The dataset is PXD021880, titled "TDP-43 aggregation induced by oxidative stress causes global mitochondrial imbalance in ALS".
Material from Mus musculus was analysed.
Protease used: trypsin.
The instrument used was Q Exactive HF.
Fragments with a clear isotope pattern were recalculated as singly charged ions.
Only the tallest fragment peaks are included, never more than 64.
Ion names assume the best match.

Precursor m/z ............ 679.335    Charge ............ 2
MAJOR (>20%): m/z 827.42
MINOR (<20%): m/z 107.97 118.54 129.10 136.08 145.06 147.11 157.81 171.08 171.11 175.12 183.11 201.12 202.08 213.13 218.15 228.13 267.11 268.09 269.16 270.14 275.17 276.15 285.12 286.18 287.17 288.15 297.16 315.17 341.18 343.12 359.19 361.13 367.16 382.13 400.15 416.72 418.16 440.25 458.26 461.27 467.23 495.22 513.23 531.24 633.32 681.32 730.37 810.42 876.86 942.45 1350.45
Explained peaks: 147.11 -> y1 | 218.15 -> y2 | 275.17 -> y3 | 461.27 -> y5 | 633.32 -> y7 | 730.37 -> y8 | 827.42 -> y9 | 942.45 -> y10 | 171.11 -> b2 | 228.13 -> b3 | 315.17 -> b4 | 531.24 -> b6 | 129.10 -> y1-H2O | 201.12 -> y2-NH3 | 297.16 -> b4-H2O | 513.23 -> b6-H2O | 287.17 -> a4 | 145.06 -> internal GS | 202.08 -> internal GGS | 361.13 -> internal GSTD | 367.16 -> internal DPPG
Possible sequences:
#1 IGGSTDPPGDSVGAK (prob. 99%)
Modified residues: none
Chemical formula: C56H92N16O23
Calculated mass: 1356.6521 Da
Bond coverage: 11 of 14
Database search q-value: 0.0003
Source protein: CAP-Gly domain-containing linker protein 3 (Clip3, B9EHT4)
Position in protein: 485-499
Species: Mus musculus
Order not shown by the fragments: I1-G2, G9-D10, S11-V12